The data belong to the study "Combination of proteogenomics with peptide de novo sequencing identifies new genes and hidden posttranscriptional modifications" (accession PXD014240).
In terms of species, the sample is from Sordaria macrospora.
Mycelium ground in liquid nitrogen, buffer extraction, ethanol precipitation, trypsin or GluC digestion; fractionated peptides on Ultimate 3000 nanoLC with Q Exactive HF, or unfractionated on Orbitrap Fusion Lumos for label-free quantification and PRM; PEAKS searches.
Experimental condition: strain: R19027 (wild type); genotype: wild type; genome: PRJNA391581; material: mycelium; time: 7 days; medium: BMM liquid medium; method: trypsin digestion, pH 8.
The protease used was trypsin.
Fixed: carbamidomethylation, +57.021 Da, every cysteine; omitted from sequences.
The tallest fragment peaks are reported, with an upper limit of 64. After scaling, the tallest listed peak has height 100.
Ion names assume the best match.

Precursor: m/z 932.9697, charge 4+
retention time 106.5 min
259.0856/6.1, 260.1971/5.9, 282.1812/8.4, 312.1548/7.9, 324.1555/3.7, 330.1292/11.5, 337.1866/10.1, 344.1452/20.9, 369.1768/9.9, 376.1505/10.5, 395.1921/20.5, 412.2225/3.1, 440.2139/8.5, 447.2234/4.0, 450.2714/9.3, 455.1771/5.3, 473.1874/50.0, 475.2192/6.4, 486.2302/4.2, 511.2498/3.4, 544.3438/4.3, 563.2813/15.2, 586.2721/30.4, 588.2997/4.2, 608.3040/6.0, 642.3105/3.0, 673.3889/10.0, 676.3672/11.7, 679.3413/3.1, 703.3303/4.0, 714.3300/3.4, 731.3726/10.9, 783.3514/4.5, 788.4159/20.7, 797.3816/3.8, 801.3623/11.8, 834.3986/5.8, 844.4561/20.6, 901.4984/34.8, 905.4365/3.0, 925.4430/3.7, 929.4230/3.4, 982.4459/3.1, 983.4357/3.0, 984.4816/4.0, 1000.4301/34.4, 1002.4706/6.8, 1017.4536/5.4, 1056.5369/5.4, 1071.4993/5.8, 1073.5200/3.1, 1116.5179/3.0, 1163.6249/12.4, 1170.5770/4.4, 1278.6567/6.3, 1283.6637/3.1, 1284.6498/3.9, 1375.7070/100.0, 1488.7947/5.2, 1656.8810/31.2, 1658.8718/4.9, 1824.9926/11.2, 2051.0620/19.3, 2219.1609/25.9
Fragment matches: 260.20 is y2, 544.34 is y5, 673.39 is y6, 788.42 is y7, 901.50 is y8, 1163.62 is y10, 1278.66 is y11, 1375.71 is y12, 1488.79 is y13, 1656.88 is y15, 2051.06 is y19, 2219.16 is y21, 344.15 is b3, 473.19 is b4, 586.27 is b5, 714.33 is b6, 801.36 is b7, 929.42 is b8, 1071.50 is b10, 455.18 is b4-H2O, 783.35 is b7-H2O, 982.45 is b9-H2O, 983.44 is b9-NH3, 282.18 is int PAL, 312.15 is int PVD, 324.16 is int PEP, 330.13 is int AEE, 337.19 is int APAP, 369.18 is int PVDG, 376.15 is int PDY, 395.19 is int PAPE, 440.21 is int PVDGA, 450.27 is int PAPAL, 475.22 is int PDYV, 563.28 is int PAPEPA, 588.30 is int PDYVL, 703.33 is int PDYVLD
What it could be:
1) (ac)-TAEEIQSQAAPVDGAPAPEPAPALPDYVLDENAVLK: very high, 99%
Molecular formula: C165H258N40O58; Precursor error: +0.8 ppm; Share of listed intensity explained: 75%; Protein match: Pathogen-related protein (SMACR_04517, A0A8S8ZL41); Location: 2-37; Species: Sordaria macrospora; Observed mass: 3727.850 Da